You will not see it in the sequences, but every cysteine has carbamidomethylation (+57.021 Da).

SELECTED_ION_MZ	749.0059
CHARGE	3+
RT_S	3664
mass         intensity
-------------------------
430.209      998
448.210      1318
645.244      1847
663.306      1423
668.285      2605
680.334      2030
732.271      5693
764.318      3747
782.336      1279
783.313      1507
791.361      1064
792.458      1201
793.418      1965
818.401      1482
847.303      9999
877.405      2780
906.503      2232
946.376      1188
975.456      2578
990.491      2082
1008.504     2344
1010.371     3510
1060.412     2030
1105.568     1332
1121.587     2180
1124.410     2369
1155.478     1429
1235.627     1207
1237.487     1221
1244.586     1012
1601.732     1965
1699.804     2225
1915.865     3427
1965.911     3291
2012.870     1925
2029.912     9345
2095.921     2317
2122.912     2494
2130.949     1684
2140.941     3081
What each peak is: 645.244: y4, 732.271: y5, 847.303: y6, 1010.371: y7, 1124.410: y8, 1237.487: y9, 1699.804: y13, 1915.865: y15, 2029.912: y16, 2130.949: y17, 782.336: b7, 448.210: b8²⁺, 1008.504: b9, 1121.587: b10, 1235.627: b11, 1060.412: y8-CH4SO, 1965.911: y16-CH4SO, 2012.870: y16-NH3, 764.318: b7-H2O, 877.405: b8-H2O, 990.491: b9-H2O
Putative peptide: NTNTDVHLLLNYDSCYM(ox)R
Reliability: 0.99
Other possibilities: nothing close
Modifications: oxidation on M17; Elemental formula: C94H145N27O33S2; Calculated monoisotopic mass: 2243.9940 Da; Mass error: +0.9 ppm; Intensity explained: 66%; Bond coverage: 12 of 17; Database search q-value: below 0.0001; Source protein: Adhesive plaque matrix protein-like isoform X1 (LOC113109423, A0A6P6Q5S7); Residues: 121-138; Neutral mass: 2243.996 Da; Order not shown by the fragments: T4-D5, V6-H7, C15-R18

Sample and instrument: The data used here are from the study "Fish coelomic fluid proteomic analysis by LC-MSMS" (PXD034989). Proteins were digested with trypsin. MS used: timsTOF Pro.